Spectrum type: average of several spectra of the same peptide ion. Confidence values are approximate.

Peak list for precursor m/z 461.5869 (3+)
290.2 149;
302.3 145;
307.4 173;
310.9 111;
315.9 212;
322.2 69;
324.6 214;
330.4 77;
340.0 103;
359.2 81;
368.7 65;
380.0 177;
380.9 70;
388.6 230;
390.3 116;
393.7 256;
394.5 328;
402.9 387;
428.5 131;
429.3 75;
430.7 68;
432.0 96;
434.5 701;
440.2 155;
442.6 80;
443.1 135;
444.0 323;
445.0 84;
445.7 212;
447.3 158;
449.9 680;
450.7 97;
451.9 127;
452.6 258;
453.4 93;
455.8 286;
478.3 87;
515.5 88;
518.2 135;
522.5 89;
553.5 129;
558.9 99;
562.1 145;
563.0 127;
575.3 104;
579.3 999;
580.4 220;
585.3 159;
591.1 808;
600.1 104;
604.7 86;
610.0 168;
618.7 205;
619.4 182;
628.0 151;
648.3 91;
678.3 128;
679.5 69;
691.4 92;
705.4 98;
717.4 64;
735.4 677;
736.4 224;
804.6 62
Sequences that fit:
1. ALHQPTGVTM[+15.9949]ALK | confident, 99%
Explained intensity: 32% | Cleavages seen: 6 of 12 | Source protein: Protein kinase wis1 (wis1, P33886) | Species: Schizosaccharomyces pombe
Ions assigned:
322.2	b3
324.6	b6++
340.0	y6++
368.7	y7++
402.9	b8++
455.8	prec-H2O+++
478.3	y4
579.3	y5
580.4	y5 isotope
600.1	y11++
648.3	b6
678.3	y6
705.4	b7
717.4	y7-H2O
735.4	y7
736.4	y7 isotope
804.6	b8

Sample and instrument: The sample originates from Schizosaccharomyces pombe. Method used for fragmentation: CID. Fragment m/z values are accurate only to about 0.5.